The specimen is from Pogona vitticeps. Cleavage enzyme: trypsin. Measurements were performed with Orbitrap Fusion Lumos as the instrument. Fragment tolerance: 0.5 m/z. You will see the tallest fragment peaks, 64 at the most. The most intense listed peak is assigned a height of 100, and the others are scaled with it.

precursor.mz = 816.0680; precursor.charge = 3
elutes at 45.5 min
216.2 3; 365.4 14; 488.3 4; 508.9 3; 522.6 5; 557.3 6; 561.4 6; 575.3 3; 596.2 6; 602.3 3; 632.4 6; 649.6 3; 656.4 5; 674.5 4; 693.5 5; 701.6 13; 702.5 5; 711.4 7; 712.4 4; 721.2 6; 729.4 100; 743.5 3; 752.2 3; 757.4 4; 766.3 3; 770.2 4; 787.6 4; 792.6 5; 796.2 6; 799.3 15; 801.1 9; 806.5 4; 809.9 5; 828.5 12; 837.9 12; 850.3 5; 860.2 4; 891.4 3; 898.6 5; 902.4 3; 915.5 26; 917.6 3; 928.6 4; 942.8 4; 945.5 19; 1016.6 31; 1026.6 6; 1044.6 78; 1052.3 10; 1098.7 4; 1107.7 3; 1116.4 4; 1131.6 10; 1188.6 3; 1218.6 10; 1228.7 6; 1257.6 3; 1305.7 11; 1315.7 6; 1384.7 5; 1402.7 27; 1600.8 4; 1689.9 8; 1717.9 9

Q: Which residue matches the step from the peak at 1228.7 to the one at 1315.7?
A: Here the gap is 87.0, a match for serine (S) with its residue mass of 87.0.

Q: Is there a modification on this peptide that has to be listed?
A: Negative.

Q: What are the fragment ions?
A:
- 561.4: y5+
- 632.4: y6+ +A
- 729.4: y7+ +P
- 365.4: y7++
- 828.5: y8+ +V
- 915.5: y9+ +S
- 1131.6: y11+ +SE
- 1218.6: y12+ +S
- 1305.7: y13+ +S
- 1052.3: y20++
- 1116.4: y21++ +Q
- 216.2: b2+ +SQ
- 945.5: b8+
- 1228.7: b11+ +VPS
- 1315.7: b12+ +S
- 1717.9: b16+
- 711.4: y7-H2O+
- 557.3: y11-H2O++
- 757.4: b14-H2O++
- 1600.8: b15-H2O+
- 801.1: b15-H2O++
- 1016.6: a9+
- 1044.6: y10+ or b9+
- 1402.7: y14+ or b13+

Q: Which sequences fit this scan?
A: SQQPRFSNVPSSSESVPAGELSR
Assignment confidence: 0.99
Alternatives: none

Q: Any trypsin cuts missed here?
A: 1: after R5.

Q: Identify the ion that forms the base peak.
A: The m/z 729.4 peak is y7+, meaning the last 7 residues (PAGELSR), charge 1+.